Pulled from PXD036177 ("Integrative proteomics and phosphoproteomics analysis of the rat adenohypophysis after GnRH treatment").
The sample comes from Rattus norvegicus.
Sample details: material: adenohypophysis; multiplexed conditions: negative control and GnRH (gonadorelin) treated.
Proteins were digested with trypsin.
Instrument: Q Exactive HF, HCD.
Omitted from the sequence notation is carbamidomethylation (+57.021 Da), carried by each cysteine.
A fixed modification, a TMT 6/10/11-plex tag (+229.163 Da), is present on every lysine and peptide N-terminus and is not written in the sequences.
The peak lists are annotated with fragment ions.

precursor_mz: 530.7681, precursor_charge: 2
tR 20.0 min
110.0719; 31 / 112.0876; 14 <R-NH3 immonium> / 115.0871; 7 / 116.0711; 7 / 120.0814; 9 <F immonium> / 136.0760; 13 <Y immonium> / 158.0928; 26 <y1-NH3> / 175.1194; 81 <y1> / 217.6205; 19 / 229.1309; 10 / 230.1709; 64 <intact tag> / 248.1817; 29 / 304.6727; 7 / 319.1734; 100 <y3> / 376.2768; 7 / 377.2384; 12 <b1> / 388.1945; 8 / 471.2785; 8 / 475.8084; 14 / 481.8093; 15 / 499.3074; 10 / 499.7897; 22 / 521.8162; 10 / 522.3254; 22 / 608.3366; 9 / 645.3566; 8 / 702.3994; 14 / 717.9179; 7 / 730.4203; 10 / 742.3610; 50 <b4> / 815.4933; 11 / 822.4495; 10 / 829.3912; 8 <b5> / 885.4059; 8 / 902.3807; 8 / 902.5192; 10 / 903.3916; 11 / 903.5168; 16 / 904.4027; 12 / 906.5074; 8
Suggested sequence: FYSN[+0.9840]SGR
How sure: good, 90%
Modifications: deamidation on N4
Error: +2.7 ppm
Matched intensity: 51%
Bonds covered: 4 of 6
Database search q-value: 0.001
From protein: Melanoma inhibitory activity protein 2 (Mia2, A0A8I5ZSK4)
Location: 1229-1235
Organism: Rattus norvegicus
Neutral mass: 1059.522 Da
Order taken from the database: Y2-N4